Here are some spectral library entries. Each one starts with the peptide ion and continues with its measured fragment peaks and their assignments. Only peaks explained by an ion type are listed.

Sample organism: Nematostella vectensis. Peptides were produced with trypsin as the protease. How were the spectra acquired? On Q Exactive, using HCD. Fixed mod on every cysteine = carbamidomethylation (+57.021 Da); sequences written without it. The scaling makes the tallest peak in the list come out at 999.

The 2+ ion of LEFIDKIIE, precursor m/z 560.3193
{86.097, 999} imm. L/I
{120.081, 536} imm. F
{215.139, 371} a2
{243.134, 254} b2
{84.081, 196} imm. K-NH3
{617.362, 141} y5
{148.060, 124} y1
{84.045, 96} imm. E-H2O
{102.055, 93} imm. E
{244.130, 89} int DK
{730.441, 57} y6
{504.282, 51} int FIDK
{859.487, 50} b7
{357.213, 50} y6-NH3^2
{470.299, 49} int IDKI
{390.203, 42} b3
{130.050, 41} y1-H2O
{877.507, 38} y7
Probability correct: 0.98

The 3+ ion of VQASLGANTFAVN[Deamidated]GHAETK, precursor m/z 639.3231
{757.347, 999} y7
{228.134, 897} b2
{927.450, 617} y9
{856.415, 539} y8
{1074.518, 347} y10
{211.108, 333} b2-NH3
{642.320, 315} y6
{299.172, 216} b3
{248.160, 197} y2
{216.098, 179} int NT
{1175.563, 130} y11
{1289.610, 119} y12
{448.238, 118} y4
{428.710, 110} y8^2
{709.336, 91} y14^2
{344.157, 86} int GANT
{147.113, 85} y1
{379.177, 84} y7^2
Probability correct: 0.99

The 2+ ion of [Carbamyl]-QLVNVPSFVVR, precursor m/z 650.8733
{172.072, 999} b1
{285.155, 770} b2
{704.409, 683} y6
{120.081, 596} imm. F
{917.519, 523} y8
{175.119, 222} y1
{1016.586, 208} y9
{144.077, 184} a1
{101.071, 179} imm. Q
{1129.670, 123} y10
{384.224, 122} b3
{803.479, 117} y7
{367.198, 92} b3-NH3
{214.118, 85} int VN
{1027.564, 71} b9
Probability correct: 0.90

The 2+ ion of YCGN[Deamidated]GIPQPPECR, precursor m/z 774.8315
{883.408, 999} y7
{658.297, 595} y5
{136.076, 233} imm. Y
{1225.562, 189} y11
{324.101, 156} b2
{638.260, 130} a6
{1053.515, 96} y9
{335.150, 93} y2
{226.119, 67} int PQ
{666.257, 66} b6
{553.170, 61} b5
{390.107, 55} int CGN[Deamidated]G
{561.245, 52} y4
{641.271, 49} y5-NH3
{175.119, 49} y1
{442.208, 47} y7^2
{1168.545, 47} y10
{381.123, 46} b3
{296.105, 41} a2
{891.370, 39} b8
Probability correct: 0.99